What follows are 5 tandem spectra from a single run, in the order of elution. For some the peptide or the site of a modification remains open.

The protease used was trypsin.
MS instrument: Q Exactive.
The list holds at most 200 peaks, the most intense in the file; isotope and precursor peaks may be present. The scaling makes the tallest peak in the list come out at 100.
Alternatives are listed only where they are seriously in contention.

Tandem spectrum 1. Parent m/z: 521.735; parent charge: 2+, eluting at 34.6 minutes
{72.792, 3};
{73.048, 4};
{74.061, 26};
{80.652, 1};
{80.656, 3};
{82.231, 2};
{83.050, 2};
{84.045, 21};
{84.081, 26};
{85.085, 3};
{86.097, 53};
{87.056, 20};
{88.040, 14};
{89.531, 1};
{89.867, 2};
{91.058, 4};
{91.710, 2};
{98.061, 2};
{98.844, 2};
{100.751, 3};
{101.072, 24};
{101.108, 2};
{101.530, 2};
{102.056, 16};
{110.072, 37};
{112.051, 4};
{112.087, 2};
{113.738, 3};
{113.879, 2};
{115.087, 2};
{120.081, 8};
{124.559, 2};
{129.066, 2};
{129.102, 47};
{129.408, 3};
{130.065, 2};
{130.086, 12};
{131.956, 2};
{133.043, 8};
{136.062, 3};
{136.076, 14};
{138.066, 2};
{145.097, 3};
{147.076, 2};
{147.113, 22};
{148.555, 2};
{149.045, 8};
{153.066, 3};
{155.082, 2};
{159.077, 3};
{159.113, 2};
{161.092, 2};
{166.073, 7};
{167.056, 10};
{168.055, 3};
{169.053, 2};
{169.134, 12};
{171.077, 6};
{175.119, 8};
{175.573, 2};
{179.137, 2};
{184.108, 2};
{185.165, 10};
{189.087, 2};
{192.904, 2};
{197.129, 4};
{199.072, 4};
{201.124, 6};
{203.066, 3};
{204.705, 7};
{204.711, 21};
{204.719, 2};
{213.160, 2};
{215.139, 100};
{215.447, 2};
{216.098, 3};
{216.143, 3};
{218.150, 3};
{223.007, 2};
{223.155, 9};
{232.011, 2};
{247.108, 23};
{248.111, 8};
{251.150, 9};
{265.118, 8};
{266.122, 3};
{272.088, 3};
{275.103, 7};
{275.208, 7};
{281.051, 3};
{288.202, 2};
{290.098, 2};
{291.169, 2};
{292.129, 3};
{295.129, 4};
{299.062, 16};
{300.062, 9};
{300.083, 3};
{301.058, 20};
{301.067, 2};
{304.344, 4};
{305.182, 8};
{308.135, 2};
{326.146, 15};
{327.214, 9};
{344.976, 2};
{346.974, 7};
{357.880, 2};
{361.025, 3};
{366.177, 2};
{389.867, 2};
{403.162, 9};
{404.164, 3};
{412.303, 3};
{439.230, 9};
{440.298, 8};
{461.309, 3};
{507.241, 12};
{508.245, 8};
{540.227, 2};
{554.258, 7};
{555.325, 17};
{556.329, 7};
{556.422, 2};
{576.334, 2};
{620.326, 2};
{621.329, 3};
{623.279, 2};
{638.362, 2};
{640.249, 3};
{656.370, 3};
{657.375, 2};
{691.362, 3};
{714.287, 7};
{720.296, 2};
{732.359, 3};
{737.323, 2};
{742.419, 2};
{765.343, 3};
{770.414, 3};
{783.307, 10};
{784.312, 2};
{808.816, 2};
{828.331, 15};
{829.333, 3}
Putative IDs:
1. TSHIDC[+57.0215]NPV (prob. 98%)
Mods: carbamidomethylation on C6; Theoretical neutral mass: 1041.4549 Da
Matched peaks:
74.06: a1
86.10: immonium L/I
87.06: immonium N
88.04: immonium D
110.07: immonium H
133.04: immonium C(cam)
161.09: a2
171.08: b2-H2O
189.09: b2
197.13: y2-H2O
215.14: y2
216.14: y2 isotope
308.14: b3-H2O
326.15: b3
366.18: HID internal
439.23: b4
554.26: b5
714.29: b6
828.33: b7
829.33: b7 isotope

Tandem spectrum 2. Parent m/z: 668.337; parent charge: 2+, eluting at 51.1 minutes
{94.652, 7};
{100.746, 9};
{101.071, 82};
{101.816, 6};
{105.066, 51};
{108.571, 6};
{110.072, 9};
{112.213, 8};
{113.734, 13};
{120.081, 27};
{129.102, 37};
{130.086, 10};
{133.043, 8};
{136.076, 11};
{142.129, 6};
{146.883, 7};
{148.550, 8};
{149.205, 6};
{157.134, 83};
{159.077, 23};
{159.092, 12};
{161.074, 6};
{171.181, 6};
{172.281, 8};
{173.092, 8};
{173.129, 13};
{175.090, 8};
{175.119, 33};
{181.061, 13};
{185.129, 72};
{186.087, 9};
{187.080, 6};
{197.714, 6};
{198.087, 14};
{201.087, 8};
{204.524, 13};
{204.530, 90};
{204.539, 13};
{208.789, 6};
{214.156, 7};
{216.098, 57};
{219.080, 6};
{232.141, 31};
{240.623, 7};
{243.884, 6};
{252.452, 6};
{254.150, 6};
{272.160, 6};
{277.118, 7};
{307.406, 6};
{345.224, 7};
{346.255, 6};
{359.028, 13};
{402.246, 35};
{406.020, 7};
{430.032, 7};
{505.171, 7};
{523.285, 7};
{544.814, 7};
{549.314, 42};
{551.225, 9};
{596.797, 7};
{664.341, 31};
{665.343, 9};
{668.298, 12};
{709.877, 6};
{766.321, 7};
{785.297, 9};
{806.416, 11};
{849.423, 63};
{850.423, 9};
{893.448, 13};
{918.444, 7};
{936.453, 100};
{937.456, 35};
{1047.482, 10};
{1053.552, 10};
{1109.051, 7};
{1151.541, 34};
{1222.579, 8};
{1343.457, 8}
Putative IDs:
1. LASQSGQN[+0.9840]FGLGR (prob. 99%)
Mods: deamidation on N8; Theoretical neutral mass: 1334.6579 Da
Matched peaks:
101.07: immonium Q
120.08: immonium F
157.13: a2
159.08: AS internal
175.12: y1
185.13: b2
186.09: GQ internal
198.09: SQ-H2O internal
216.10: SQ internal
232.14: y2
254.15: b3-H2O
272.16: b3
345.22: y3
402.25: y4
549.31: y5
664.34: y6
665.34: y6 isotope
849.42: y8
850.42: y8 isotope
918.44: y9-H2O
936.45: y9
937.46: y9 isotope
1047.48: y10-NH3
1151.54: y11
1222.58: y12

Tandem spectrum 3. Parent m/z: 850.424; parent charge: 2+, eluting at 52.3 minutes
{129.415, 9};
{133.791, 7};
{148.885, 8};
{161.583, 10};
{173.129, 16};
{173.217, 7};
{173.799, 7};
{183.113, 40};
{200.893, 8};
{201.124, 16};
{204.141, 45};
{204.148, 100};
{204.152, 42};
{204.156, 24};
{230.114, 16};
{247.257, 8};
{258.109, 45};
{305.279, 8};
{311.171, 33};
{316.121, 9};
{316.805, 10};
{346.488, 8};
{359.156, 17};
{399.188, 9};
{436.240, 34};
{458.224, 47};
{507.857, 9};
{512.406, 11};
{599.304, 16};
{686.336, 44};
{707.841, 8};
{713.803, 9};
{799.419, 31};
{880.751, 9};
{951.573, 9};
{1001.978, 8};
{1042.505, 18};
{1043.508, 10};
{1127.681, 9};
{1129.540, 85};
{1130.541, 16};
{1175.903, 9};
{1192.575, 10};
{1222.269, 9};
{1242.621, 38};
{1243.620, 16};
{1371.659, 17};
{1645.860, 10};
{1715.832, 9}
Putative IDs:
1. VTQEISN[+0.9840]QISYSTTK (prob. 60%)
2. VTQEISNQ[+0.9840]ISYSTTK (prob. 35%)
These differ only in where the modification sits.
Matched peaks under the best match:
173.13: a2
183.11: b2-H2O
201.12: b2
230.11: TQ internal
258.11: QE internal
311.17: b3-H2O
359.16: TQE internal
436.24: y4
458.22: b4
599.30: y5
686.34: y6
799.42: y7
1042.51: y9
1043.51: y9 isotope
1129.54: y10
1130.54: y10 isotope
1242.62: y11
1243.62: y11 isotope
1371.66: y12

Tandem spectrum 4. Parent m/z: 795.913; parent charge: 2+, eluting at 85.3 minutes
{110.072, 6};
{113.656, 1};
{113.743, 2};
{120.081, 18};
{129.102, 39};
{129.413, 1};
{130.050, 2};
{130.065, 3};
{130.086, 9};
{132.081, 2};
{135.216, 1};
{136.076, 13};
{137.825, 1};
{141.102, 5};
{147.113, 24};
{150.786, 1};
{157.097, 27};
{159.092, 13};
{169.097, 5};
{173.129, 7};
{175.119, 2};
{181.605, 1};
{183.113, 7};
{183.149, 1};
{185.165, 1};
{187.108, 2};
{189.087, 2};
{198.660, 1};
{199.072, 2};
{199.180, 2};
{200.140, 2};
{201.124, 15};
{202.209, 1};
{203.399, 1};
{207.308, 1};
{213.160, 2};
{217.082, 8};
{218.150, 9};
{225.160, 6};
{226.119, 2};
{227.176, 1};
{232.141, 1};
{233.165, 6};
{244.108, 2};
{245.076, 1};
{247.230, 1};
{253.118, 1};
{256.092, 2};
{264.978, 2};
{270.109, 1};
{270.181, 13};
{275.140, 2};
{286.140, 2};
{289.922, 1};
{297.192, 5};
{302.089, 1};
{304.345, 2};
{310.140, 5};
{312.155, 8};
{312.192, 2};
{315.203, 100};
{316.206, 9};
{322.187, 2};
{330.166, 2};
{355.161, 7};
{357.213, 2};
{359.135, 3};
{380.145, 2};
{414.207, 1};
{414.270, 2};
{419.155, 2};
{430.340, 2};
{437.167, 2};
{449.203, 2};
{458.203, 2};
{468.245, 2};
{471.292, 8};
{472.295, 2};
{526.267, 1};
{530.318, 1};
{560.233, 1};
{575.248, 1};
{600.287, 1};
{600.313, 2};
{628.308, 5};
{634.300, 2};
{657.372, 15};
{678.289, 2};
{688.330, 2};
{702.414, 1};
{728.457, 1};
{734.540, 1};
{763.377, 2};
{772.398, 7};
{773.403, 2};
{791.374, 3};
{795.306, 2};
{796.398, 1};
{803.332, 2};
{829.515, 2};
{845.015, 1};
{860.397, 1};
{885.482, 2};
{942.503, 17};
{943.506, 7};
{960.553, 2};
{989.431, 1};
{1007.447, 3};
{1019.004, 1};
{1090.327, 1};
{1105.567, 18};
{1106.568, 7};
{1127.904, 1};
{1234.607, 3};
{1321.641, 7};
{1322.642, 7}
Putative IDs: unknown

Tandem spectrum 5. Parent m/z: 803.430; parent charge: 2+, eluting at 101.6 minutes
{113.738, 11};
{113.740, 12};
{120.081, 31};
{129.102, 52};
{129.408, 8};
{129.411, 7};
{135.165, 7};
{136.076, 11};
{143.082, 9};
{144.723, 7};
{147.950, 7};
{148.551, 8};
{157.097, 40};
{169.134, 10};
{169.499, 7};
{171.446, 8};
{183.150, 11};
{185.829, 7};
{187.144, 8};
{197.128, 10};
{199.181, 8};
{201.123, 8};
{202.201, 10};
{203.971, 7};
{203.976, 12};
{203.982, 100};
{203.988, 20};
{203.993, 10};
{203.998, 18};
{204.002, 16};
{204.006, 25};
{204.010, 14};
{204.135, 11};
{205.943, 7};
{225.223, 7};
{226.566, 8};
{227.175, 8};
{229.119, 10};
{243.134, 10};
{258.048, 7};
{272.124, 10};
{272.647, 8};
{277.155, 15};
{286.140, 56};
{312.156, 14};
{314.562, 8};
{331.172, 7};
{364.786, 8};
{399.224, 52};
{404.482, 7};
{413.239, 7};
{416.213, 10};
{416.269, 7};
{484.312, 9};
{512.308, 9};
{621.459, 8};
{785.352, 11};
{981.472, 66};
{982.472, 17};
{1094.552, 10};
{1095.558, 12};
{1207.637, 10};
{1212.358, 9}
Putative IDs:
1. GVELILPVDFVCSSK (prob. 80%)
2. another sequence or form (prob. 20%)
Matched peaks:
120.08: immonium F
129.10: a2
157.10: b2
286.14: b3
312.16: PVD internal
399.22: b4
484.31: a5
512.31: b5
785.35: y7
981.47: y9
982.47: y9 isotope
1094.55: y10
1095.56: y10 isotope
1207.64: y11